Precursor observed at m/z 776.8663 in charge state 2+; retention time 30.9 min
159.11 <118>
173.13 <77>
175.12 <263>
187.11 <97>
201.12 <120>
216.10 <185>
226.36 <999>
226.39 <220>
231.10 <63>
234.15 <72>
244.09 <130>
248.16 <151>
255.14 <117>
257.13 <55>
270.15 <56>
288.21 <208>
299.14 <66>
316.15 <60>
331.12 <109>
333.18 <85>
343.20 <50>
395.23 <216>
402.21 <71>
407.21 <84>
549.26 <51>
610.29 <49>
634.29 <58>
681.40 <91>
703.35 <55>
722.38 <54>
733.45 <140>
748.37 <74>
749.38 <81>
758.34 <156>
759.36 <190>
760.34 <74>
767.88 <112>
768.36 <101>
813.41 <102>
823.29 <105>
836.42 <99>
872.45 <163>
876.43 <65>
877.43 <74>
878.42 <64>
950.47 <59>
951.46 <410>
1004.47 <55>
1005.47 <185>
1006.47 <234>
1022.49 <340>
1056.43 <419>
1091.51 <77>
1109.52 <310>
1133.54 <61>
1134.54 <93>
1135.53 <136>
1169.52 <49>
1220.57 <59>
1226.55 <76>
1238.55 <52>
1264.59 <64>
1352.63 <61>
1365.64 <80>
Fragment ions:
* 248.16 = y2 +TK
* 395.23 = y3 +F
* 722.38 = y6 +NNV
* 836.42 = y7 +N
* 951.46 = y8 +N[+0.9840]
* 1022.49 = y9 +A
* 1109.52 = y10 +S
* 201.12 = b2 +LS
* 316.15 = b3 +D
* 1004.47 = y9-18
* 1005.47 = y9-17
* 1091.51 = y10-18
* 1220.57 = y11-17
* 610.29 = y11-18(2+)
* 173.13 = a2
* 768.36 = precursor-17(2+)
* 331.12 = int. SDQ
* 1006.47 = y9-17 13C
Likeliest peptide: LSDQSAN[+0.9840]NNNVFTK
Probability correct: 0.65
Alternative assignments: LSDQSANN[+0.9840]NNVFTK, probability 0.30
Localization is not certain.
Source protein: Tax1-binding protein 1 (TAX1BP1, Q86VP1)
Position in protein: 466-479
Species: Homo sapiens
Precursor neutral mass: 1551.718 Da

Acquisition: The sample material stems from Homo sapiens. Recorded for this sample: strain: MCF7; material: cells; extract: pan-14-3-3 immunoprecipitation. The peptides come from proteins digested with trypsin. The instrument in this experiment was Orbitrap Exploris 480; ions were fragmented by HCD.